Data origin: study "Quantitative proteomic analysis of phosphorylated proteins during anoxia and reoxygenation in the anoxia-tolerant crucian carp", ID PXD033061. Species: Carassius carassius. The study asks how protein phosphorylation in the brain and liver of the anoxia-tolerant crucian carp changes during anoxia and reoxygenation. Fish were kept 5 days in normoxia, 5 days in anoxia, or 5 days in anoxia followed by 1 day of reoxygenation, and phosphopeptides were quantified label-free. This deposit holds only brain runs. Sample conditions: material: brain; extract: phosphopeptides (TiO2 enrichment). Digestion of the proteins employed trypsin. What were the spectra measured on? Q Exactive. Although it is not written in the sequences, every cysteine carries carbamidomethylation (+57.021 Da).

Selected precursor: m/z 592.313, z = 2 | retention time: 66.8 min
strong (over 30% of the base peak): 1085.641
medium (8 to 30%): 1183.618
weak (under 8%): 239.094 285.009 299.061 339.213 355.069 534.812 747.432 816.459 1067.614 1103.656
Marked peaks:
y7	747.432
y8-H3PO4	816.459
b3-H3PO4	339.213
p	1183.618
Best candidate: RIS[Phospho]ITSLTGR
Confidence: 55%